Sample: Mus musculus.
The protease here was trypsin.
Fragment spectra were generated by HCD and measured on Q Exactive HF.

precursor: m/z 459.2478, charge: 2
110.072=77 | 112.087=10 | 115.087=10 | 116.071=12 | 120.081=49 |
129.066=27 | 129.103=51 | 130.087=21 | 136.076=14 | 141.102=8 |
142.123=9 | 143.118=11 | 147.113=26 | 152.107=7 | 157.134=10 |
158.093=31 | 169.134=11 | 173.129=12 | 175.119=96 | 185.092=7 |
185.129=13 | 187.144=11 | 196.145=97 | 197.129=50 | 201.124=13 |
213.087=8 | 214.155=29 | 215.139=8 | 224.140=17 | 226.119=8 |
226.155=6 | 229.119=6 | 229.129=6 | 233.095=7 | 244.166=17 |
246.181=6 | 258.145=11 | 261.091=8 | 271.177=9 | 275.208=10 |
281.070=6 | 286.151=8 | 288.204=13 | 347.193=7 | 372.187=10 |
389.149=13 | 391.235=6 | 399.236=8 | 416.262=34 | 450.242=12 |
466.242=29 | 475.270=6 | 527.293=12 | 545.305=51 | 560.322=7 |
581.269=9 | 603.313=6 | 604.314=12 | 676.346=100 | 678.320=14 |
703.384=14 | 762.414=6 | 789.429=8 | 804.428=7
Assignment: QIMEQLR
P(correct): 0.99
Other contenders: nothing close
PTMs: none
Precursor mass error: +1.1 ppm
Matched intensity: 36%
Cleavages seen: 6 of 6
Measured neutral mass: 916.481 Da
Peak identities: 112.087 imm R-NH3; 158.093 y1-NH3; 175.119 y1; 214.155 a2; 224.140 b2-H2O; 271.177 y2-NH3; 288.204 y2; 389.149 MEQ internal; 399.236 y3-NH3; 416.262 y3; 450.242 precursor-H2O^2; 527.293 y4-H2O; 545.305 y4; 676.346 y5; 789.429 y6